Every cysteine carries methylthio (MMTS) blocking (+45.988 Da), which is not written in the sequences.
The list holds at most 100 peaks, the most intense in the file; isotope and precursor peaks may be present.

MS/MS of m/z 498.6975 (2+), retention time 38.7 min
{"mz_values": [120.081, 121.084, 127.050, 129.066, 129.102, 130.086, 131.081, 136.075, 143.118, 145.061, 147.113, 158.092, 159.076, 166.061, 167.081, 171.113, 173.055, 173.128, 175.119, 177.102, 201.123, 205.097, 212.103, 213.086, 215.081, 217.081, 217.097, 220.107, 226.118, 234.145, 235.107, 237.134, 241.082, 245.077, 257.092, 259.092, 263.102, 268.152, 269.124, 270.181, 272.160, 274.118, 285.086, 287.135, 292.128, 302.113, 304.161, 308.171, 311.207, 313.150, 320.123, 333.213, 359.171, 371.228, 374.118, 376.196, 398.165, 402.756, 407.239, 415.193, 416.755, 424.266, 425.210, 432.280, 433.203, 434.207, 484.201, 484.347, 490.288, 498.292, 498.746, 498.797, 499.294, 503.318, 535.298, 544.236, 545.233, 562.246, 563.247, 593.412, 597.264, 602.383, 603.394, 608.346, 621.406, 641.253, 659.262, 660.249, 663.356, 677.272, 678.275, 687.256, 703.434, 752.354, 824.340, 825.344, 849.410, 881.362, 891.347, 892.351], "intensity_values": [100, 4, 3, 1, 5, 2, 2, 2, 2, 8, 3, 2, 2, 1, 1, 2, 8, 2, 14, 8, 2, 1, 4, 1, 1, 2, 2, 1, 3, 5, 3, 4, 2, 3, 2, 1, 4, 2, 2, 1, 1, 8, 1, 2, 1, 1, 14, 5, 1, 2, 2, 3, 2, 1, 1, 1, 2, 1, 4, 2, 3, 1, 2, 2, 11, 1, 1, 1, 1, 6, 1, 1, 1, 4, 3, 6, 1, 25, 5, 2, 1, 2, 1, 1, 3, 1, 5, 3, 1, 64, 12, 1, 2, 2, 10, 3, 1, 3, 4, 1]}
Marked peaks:
ion	m/z
immonium F	120.081
immonium F isotope	121.084
a2	145.061
y1-NH3	158.092
b2	173.055
y1	175.119
int. GF-CO	177.102
int. GF	205.097
int. DE-CO	217.081
int. FD-CO	235.107
int. EE-H2O	241.082
int. DE	245.077
int. EE	259.092
int. FD	263.102
y2-NH3	287.135
a3	292.128
b3-H2O	302.113
y2	304.161
b3	320.123
int. DEE	374.118
y3-H2O	415.193
y3	433.203
y3 isotope	434.207
y4-H2O	544.236
y4	562.246
y4 isotope	563.247
y5-H2O	659.262
y5-NH3	660.249
y5	677.272
y5 isotope	678.275
y6	824.340
y6 isotope	825.344
y7	881.362
Call: DGFDEEER, very high
Molecular formula: C40H57N11O19
Calculated mass: 995.3832 Da
Precursor mass error: -2.8 ppm
Share of listed intensity explained: 70%
Backbone bonds with an ion: 7 of 7
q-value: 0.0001
From protein: Uncharacterized protein (AXG93_3384s1030, A0A176WEW8)
Order not shown by the fragments: none

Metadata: The sample was obtained from Marchantia polymorpha. The digesting enzyme was trypsin. Fragmentation by HCD; spectra measured on Orbitrap Exploris 480.